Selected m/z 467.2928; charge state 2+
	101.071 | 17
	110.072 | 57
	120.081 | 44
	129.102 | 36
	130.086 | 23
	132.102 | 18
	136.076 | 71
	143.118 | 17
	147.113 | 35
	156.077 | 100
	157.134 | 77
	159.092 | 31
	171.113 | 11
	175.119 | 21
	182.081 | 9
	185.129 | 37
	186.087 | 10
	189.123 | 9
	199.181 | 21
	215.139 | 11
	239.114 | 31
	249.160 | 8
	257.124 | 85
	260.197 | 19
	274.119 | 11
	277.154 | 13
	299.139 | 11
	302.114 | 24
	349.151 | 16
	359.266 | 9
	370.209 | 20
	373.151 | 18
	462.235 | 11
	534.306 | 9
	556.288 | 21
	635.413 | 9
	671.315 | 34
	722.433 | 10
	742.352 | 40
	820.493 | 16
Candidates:
* LGQYLVLK, probability 0.99
Formula: C45H76N10O11
Calculated monoisotopic mass: 932.5695 Da
Error: +1.7 ppm
Bonds covered: 7 of 7
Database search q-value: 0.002
Protein match: Barrier-to-autointegration factor (baf, Q9VLU0)
Taxon: Drosophila melanogaster
Measured neutral mass: 932.571 Da
Order not fixed by the main ion series: none
Ions assigned: 136.08 Imm-Y, 129.10 y1-H2O, 147.11 y1, 130.09 y1-NH3, 260.20 y2, 101.07 Imm-Q, 143.12 a2, 820.49 y7, 349.15 int GQY, 171.11 b2, 462.24 b4, 359.27 y3, 635.41 y5

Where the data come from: The material is from Drosophila melanogaster. Recorded for this sample: strain: w1118; material: ovary; genotype: wild type (control); time: 3-5 days old; treatment: Nxf3 immunoprecipitation; extract: anti-Nxf3 immunoprecipitate, on-bead trypsin digest. The proteins underwent trypsin digestion. The spectra come from Q Exactive HF, and fragmentation was by HCD.